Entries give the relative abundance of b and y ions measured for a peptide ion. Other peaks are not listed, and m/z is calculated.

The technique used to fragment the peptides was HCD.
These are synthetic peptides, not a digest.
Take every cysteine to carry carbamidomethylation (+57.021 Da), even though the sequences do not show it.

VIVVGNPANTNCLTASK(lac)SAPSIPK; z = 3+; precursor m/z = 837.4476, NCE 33
147.113 21 (y1),
213.160 51 (b2),
244.166 100 (y2),
312.228 35 (b3),
357.250 6 (y3),
411.297 8 (b4),
541.334 44 (y5),
582.361 10 (b6),
612.372 11 (y6),
699.404 31 (y7),
899.520 10 (y8),
965.541 3 (b10),
986.552 26 (y9),
1057.589 20 (y10),
1158.636 26 (y11),
1271.721 5 (y12)

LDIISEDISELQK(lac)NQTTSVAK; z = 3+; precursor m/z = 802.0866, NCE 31
147.113 33 (y1),
159.113 2 (y3++),
218.150 60 (y2),
229.118 56 (b2),
317.218 16 (y3),
342.202 100 (b3),
404.250 25 (y4),
424.727 2 (y8++),
455.286 19 (b4),
505.298 23 (y5),
524.785 9 (y9++),
542.318 5 (b5),
588.815 11 (y10++),
606.346 33 (y6),
645.357 1 (y11++),
671.361 12 (b6),
734.404 15 (y7),
753.394 5 (y13++),
786.388 27 (b7),
848.447 60 (y8),
899.472 9 (b8),
950.481 1 (b16++),
975.487 1 (y17++),
1048.563 25 (y9),
1088.571 1 (y19++),
1115.547 2 (b10),
1176.622 15 (y10),
1289.706 3 (y11),
1556.805 1 (b13)

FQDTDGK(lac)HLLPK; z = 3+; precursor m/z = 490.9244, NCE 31
147.113 48 (y1),
244.166 100 (y2),
276.134 15 (b2),
304.200 10 (y5++),
357.250 13 (y3),
391.161 3 (b3),
432.690 4 (b7++),
432.769 22 (y7++),
501.220 1 (b8++),
540.806 6 (y9++),
598.320 34 (y10++),
607.393 18 (y5),
662.349 8 (y11++),
807.509 1 (y6),
864.530 3 (y7),
979.557 6 (y8),
1080.605 2 (y9)

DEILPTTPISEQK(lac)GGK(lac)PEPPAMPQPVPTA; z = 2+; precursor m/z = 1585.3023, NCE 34
191.103 8 (y2),
245.077 11 (b2),
288.155 100 (y3),
358.161 9 (b3),
484.277 20 (y5),
709.388 26 (y7),
840.428 7 (y8),
1105.571 50 (y11),
1331.666 9 (y13),
1838.938 6 (b16)

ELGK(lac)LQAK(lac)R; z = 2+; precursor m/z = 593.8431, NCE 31
175.119 71 (y1),
243.134 11 (b2),
300.155 8 (b3),
375.235 8 (y2),
446.272 100 (y3),
472.780 2 (y7++),
529.322 3 (y8++),
574.331 45 (y4),
687.415 58 (y5),
887.531 14 (y6),
944.552 41 (y7),
1012.567 2 (b8)